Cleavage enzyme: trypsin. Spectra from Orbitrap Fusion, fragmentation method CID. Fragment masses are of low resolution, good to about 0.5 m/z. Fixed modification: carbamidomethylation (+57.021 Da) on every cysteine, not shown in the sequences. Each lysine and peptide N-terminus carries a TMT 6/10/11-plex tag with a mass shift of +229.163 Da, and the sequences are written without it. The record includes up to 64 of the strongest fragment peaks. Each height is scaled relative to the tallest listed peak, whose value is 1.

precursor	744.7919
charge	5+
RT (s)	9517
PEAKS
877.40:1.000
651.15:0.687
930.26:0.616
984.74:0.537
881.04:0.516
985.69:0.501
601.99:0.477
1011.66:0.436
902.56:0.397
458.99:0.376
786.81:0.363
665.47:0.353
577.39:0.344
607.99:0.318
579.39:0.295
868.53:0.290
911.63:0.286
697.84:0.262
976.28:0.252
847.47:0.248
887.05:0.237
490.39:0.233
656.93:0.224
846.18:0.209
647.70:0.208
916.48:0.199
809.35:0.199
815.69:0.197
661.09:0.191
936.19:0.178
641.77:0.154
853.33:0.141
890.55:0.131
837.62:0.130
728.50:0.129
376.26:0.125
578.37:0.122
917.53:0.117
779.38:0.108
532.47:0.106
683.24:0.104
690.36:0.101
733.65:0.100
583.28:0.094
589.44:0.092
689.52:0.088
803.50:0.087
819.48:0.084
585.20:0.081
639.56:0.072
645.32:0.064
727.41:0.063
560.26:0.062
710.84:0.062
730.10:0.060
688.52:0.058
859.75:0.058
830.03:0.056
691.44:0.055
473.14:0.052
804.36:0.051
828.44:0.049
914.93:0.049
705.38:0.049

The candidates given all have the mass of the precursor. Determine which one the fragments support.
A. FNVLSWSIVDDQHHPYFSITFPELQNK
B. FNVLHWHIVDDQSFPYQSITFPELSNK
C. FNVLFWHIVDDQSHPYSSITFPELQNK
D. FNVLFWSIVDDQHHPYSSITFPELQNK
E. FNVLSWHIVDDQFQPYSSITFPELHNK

B (FNVLHWHIVDDQSFPYQSITFPELSNK).

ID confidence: 0.99
Identified fragments: y1 = 376.26, y6++ = 458.99, y2 = 490.39, y7++ = 532.47, y3-NH3 = 560.26, y3 = 577.39, y3 iso1 = 578.37, b13+++ = 607.99, b14+++ = 656.93, b9++ = 688.52, y4 = 690.36, y4 iso1 = 691.44, b11++ = 803.50, y5 = 819.48, y12++ = 828.44, y13++ = 877.40, y6 = 916.48, y6 iso1 = 917.53, b14++ = 984.74